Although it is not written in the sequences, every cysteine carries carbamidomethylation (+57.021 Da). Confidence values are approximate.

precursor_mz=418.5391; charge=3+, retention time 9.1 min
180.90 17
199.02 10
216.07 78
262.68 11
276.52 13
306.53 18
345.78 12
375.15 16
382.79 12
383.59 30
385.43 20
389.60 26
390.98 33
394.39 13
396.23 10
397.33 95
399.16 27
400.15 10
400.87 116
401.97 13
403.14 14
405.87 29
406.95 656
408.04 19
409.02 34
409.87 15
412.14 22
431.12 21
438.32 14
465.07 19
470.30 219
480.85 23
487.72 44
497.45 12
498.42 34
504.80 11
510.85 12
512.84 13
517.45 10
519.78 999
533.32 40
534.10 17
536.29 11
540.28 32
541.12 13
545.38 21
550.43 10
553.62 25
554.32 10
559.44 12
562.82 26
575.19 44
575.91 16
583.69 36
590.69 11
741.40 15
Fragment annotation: [(406.95, "y3"), (470.30, "y7++"), (519.78, "y8++"), (583.69, "y9++"), (216.07, "b2"), (412.14, "b4-NH3"), (408.04, "y3 13C")]
Best candidate: SQVNM[Oxidation]RDM[Oxidation]LK (99%)
Modifications: oxidation on M5 and oxidation on M8 | Theoretical neutral mass: 1252.5904 Da | Backbone bonds with an ion: 4 of 9 | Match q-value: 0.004 | Stretches of unproven order: N4-D7, M8-K10

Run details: Digestion: trypsin. Run on LTQ Orbitrap, fragmented with CID. MS2 resolution: low (0.5 m/z tolerance).